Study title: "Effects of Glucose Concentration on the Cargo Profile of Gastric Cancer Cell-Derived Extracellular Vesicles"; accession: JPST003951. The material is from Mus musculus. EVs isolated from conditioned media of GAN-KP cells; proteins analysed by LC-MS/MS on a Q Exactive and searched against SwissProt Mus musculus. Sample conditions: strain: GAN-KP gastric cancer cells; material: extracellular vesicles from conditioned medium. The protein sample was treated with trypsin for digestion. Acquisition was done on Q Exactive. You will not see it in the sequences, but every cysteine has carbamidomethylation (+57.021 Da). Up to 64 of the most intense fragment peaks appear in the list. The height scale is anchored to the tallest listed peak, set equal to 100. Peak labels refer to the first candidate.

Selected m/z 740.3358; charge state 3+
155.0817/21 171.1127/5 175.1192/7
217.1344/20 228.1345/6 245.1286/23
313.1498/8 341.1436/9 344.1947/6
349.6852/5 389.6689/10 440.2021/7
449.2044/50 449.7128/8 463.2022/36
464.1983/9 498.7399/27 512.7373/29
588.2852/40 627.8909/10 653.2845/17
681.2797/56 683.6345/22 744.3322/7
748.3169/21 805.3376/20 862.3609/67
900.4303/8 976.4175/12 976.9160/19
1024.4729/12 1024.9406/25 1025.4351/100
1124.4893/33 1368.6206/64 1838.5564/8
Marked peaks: PG internal = 155.0817, b2 = 171.1127, y1 = 175.1192, PF-CO internal = 217.1344, PF internal = 245.1286, PGGT internal = 313.1498, PFV internal = 344.1947, y6 = 588.2852, y20(3+) = 683.6345, y7 = 748.3169, y8 = 805.3376, y9 = 862.3609, y19(2+) = 976.4175, y19(2+) 13C = 976.9160, y20(2+) = 1024.9406, y11 = 1124.4893, y13 = 1368.6206
Top hit: AVPGGTACHPFVYGGCGGNANR - 0.90
Mods: only the fixed ones | Molecular formula: C93H139N31O29S2 | Mass error: +2.7 ppm | Cleavages seen: 9 of 21 | From protein: Collagen alpha-1(VII) chain (Col7a1, Q63870) | Residues: 2899-2920 | Observed mass: 2217.986 Da | Stretches of unproven order: A1-V2, G4-H9, P10-F11, V12-Y13, G17-N21